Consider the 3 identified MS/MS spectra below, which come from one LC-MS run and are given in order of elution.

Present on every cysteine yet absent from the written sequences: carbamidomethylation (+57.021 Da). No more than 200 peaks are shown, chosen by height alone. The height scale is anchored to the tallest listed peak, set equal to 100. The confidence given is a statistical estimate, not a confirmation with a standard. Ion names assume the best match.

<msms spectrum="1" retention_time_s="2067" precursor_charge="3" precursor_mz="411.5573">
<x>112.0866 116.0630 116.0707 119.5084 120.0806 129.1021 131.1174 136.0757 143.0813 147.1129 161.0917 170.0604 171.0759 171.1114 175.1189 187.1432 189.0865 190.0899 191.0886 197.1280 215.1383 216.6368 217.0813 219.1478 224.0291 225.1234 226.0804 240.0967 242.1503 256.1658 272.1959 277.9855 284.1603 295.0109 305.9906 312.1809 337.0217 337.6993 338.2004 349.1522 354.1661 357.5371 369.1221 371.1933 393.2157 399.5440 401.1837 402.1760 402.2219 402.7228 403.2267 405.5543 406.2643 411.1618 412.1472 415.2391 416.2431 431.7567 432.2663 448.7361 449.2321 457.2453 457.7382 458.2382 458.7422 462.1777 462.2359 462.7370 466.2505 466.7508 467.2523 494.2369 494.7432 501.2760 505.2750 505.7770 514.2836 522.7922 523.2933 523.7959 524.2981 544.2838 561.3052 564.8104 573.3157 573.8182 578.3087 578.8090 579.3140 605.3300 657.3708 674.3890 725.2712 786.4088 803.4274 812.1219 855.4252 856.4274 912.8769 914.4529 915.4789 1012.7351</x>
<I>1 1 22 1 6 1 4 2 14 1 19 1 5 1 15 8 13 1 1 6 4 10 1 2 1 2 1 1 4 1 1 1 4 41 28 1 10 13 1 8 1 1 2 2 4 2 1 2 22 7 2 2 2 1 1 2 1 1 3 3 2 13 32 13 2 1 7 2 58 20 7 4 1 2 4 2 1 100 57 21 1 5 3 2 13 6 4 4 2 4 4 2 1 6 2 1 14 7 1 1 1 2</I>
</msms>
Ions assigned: y1+ 175.1189 | y3+ 432.2663 | y3++ 216.6368 | y4+ 561.3052 | y5+ 674.3890 | y5++ 337.6993 | y6+ 803.4274 | y6++ 402.2219 | y7++ 466.2505 | y8++ 522.7922 | y9++ 573.3157 | b2+ 189.0865 | y3-NH3+ 415.2391 | y4-NH3+ 544.2838 | y5-NH3+ 657.3708 | y6-NH3+ 786.4088 | y6-H2O++ 393.2157 | y7-H2O++ 457.2453 | y7-NH3++ 457.7382 | y8-NH3++ 514.2836 | b2-H2O+ 171.0759 | b3-H2O+ 284.1603 | a2+ 161.0917 | precursor-H2O+++ 405.5543 | internal-TL-CO 187.1432 | internal-TL-H2O 197.1280 | internal-TL 215.1383 | internal-LQ 242.1503 | internal-LQE 371.1933 | Imm-R-NH3 112.0866 | b2+ M+1 190.0899 | y5++ M+1 338.2004 | y6++ M+1 402.7228 | y6++ M+2 403.2267 | y7-NH3++ M+1 458.2382 | y7-NH3++ M+2 458.7422 | y7++ M+1 466.7508 | y7++ M+2 467.2523 | y8++ M+1 523.2933 | y8++ M+2 523.7959 | y8++ M+3 524.2981 | y9++ M+1 573.8182
Peptide: STLQEIETRR
Assignment confidence: 99%
Chemical formula: C50H89N17O19
Share of listed intensity explained: 68%
Backbone bonds with an ion: 8 of 9
Protein's organism: Homo sapiens
Stretches of unproven order: T8-R9

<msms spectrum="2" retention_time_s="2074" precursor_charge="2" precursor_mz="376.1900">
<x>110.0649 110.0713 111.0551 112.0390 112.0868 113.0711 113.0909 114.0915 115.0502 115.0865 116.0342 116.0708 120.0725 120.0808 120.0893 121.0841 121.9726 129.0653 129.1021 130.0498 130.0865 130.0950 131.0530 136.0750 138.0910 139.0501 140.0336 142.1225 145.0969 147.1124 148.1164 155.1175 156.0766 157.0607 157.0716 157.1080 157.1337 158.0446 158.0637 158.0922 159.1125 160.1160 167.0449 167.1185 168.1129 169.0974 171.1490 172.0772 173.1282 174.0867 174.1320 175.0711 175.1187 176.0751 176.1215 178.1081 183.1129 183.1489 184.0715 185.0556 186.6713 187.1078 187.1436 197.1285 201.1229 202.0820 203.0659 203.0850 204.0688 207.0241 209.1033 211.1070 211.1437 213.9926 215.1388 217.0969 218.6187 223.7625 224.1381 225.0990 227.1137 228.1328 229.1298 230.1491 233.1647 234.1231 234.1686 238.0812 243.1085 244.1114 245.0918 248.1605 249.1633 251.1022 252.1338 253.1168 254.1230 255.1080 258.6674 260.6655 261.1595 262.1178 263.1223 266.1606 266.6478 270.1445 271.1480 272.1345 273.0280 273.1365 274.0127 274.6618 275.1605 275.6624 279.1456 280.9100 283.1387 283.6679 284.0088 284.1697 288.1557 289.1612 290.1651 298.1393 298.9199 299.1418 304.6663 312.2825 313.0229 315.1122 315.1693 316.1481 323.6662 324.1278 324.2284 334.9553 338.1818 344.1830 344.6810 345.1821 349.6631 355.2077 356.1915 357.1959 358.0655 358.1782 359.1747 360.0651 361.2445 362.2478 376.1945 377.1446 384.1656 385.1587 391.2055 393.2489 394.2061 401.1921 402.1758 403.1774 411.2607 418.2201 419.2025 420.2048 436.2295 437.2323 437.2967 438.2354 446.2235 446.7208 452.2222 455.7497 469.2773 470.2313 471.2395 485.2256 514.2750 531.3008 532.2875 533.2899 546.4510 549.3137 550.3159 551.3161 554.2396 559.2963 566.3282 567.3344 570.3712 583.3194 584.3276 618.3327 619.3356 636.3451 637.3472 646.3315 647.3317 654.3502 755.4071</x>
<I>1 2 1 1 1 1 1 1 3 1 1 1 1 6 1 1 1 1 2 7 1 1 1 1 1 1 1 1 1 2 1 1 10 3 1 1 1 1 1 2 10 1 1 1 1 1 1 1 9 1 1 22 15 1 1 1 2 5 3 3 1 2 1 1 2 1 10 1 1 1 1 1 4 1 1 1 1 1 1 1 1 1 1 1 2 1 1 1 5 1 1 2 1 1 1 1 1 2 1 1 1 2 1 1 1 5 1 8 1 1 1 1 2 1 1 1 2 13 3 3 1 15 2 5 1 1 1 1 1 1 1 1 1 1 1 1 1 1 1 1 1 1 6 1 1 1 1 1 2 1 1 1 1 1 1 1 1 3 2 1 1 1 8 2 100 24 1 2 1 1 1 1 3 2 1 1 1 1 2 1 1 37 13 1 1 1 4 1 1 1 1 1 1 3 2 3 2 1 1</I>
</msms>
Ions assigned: y1+ 175.1187 | y2+ 289.1612 | y3+ 436.2295 | y4+ 549.3137 | y4++ 275.1605 | y5+ 636.3451 | b2+ 203.0659 | b3+ 316.1481 | y1-H2O+ 157.1080 | y1-NH3+ 158.0922 | y2-NH3+ 272.1345 | y3-H2O+ 418.2201 | y3-NH3+ 419.2025 | y4-H2O+ 531.3008 | y4-NH3+ 532.2875 | y4-NH3++ 266.6478 | y5-H2O+ 618.3327 | b2-H2O+ 185.0556 | b3-H2O+ 298.1393 | a2+ 175.0711 | a3+ 288.1557 | internal-SI-CO 173.1282 | internal-SI-H2O 183.1129 | internal-SI 201.1229 | internal-IF-CO 233.1647 | internal-FN-CO 234.1231 | internal-IF 261.1595 | internal-FN 262.1178 | Imm-R-NH3 112.0868 | Imm-F 120.0808 | Imm-R-NH3 M+1 113.0909 | Imm-F M+1 121.0841 | internal-SI-CO M+1 174.1320 | a2+ M+1 176.0751 | y1+ M+1 176.1215 | b2+ M+1 204.0688 | internal-IF-CO M+1 234.1686 | internal-FN M+1 263.1223 | y2-NH3+ M+1 273.1365 | y4++ M+1 275.6624 | y2+ M+1 290.1651 | b3-H2O+ M+1 299.1418 | y3-NH3+ M+1 420.2048 | y3+ M+1 437.2323 | y3+ M+2 438.2354 | y4-NH3+ M+1 533.2899 | y4+ M+1 550.3159 | y4+ M+2 551.3161 | y5-H2O+ M+1 619.3356 | y5+ M+1 637.3472
Peptide: N[Deamidated]SIFNR
Assignment confidence: 98%
Chemical formula: C32H50N10O11
Share of listed intensity explained: 66%
Backbone bonds with an ion: 5 of 5
Stretches of unproven order: none

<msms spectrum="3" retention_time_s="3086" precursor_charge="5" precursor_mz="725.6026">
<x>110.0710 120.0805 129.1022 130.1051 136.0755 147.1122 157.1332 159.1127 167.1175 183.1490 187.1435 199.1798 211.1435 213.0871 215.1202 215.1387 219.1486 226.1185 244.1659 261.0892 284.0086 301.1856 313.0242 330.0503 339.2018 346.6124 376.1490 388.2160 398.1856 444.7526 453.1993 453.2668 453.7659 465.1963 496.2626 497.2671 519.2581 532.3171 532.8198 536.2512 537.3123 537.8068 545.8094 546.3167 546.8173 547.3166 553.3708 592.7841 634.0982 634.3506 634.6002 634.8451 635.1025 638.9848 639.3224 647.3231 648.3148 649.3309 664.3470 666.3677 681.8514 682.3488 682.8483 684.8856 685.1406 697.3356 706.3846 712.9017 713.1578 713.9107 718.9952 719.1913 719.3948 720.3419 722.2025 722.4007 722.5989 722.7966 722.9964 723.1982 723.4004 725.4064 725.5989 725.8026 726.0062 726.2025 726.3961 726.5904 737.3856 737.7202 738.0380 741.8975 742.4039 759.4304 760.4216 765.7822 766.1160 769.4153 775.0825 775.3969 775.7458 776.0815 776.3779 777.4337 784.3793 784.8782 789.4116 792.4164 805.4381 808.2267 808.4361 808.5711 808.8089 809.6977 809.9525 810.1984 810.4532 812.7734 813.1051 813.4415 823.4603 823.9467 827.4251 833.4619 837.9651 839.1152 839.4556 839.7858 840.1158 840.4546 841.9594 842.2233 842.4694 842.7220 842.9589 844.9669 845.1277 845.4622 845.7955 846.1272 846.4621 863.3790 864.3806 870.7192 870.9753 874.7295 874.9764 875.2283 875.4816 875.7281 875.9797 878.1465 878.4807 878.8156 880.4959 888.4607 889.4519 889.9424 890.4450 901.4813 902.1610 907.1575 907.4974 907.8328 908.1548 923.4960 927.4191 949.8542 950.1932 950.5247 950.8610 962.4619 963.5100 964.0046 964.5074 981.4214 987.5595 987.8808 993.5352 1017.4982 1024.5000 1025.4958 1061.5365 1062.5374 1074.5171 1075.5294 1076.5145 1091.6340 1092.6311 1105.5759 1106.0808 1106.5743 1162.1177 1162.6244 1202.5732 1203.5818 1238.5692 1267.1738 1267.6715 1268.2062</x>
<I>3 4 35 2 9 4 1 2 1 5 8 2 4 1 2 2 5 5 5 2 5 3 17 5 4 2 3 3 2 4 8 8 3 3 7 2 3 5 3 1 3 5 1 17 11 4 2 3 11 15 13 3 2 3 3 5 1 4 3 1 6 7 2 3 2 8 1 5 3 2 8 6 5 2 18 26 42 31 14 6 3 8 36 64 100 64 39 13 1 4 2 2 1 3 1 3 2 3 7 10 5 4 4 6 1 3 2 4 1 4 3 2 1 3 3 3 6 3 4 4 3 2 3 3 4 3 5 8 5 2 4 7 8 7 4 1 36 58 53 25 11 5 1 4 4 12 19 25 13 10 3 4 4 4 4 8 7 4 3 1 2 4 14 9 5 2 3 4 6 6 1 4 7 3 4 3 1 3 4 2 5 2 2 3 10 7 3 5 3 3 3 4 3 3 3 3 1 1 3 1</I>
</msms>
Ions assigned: y1+ 147.1122 | y2+ 244.1659 | y3+ 301.1856 | y4+ 388.2160 | y5+ 519.2581 | y6+ 647.3231 | y8+ 888.4607 | y9+ 1017.4982 | y10+ 1074.5171 | y11+ 1202.5732 | y17++ 993.5352 | y19++ 1105.5759 | y19+++ 737.3856 | y20++ 1162.1177 | y20+++ 775.0825 | y21+++ 812.7734 | y22++ 1267.1738 | y22+++ 845.1277 | y23+++ 878.1465 | y24+++ 907.1575 | y25+++ 949.8542 | y26+++ 987.5595 | b4+ 536.2512 | b5+ 664.3470 | b6+ 777.4337 | b7++ 453.2668 | b9+ 1091.6340 | b9++ 546.3167 | y1-H2O+ 129.1022 | y11-H2O++ 592.7841 | b6-H2O+ 759.4304 | b7-NH3++ 444.7526 | b9-H2O++ 537.3123 | b9-NH3++ 537.8068 | precursor-NH3^5 722.2025 | precursor^5 725.5989 | Imm-H 110.0710 | Imm-F 120.0805 | y1-H2O+ M+1 130.1051 | b7++ M+1 453.7659 | b9++ M+1 546.8173 | b9++ M+2 547.3166 | precursor-NH3^5 M+1 722.4007 | precursor-NH3^5 M+2 722.5989 | precursor-NH3^5 M+3 722.7966 | precursor^5 M+1 725.8026 | precursor^5 M+2 726.0062 | precursor^5 M+3 726.2025 | y19+++ M+1 737.7202 | y21+++ M+1 813.1051 | y21+++ M+2 813.4415 | y22+++ M+1 845.4622 | y22+++ M+2 845.7955 | y22+++ M+3 846.1272 | y23+++ M+1 878.4807 | y23+++ M+2 878.8156 | y24+++ M+1 907.4974 | y24+++ M+2 907.8328 | y25+++ M+1 950.1932 | y25+++ M+2 950.5247 | y25+++ M+3 950.8610 | y10+ M+1 1075.5294 | b9+ M+1 1092.6311 | y19++ M+1 1106.0808 | y19++ M+2 1106.5743 | y20++ M+1 1162.6244 | y11+ M+1 1203.5818 | y22++ M+1 1267.6715
Peptide: KMEFKIKSVPIISHSRWLLKQGELQQMSGPK
Assignment confidence: 99%
Chemical formula: C164H271N45O43S2
Share of listed intensity explained: 57%
Backbone bonds with an ion: 20 of 30
Protein's organism: Homo sapiens
Stretches of unproven order: K1-F4, S13-H14, S15-K20, L24-Q25

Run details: Origin (species): Homo sapiens. The peptides result from digestion with trypsin. The peptide ions were fragmented by HCD.